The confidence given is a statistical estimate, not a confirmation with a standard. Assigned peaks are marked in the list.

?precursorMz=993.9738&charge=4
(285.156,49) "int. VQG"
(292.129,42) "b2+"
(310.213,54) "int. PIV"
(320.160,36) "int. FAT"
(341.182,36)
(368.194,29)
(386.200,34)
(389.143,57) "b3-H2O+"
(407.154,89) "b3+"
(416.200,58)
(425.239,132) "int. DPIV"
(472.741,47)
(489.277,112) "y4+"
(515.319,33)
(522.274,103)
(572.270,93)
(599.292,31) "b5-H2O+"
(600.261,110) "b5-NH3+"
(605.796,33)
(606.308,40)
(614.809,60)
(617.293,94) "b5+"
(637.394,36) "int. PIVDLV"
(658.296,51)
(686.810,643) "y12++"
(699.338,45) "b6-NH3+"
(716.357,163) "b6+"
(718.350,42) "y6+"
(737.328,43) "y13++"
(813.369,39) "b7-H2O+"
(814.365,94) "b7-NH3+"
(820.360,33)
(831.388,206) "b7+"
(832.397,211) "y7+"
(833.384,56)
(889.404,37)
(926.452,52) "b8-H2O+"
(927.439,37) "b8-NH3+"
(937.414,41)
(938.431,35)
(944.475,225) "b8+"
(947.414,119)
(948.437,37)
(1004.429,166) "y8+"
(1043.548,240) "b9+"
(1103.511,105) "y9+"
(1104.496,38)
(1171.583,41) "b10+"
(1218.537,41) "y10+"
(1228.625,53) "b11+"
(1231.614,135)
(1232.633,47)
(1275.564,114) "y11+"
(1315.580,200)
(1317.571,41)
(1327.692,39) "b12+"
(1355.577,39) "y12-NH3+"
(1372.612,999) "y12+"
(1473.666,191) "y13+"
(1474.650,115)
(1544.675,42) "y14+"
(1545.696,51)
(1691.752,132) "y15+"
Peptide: QYDPIVDLVQGVTADNYFGSVFATPGDVD[Carbamidomethyl]NNDNSLR
Assignment confidence: more likely than not

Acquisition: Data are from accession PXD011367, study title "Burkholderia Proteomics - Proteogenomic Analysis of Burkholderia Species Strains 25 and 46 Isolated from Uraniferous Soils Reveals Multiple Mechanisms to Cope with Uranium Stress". Species sampled: Burkholderia sp. H5.7(2011). Conditions of this sample: strain: SRS-46; genome: SAMN08567954; material: cells; treatment: untreated (no uranium); dose: 0 µM uranium; time: 1 day; medium: 4 M medium with 0.04% yeast extract. Digestion was done with trypsin. Which instrument? Q Exactive.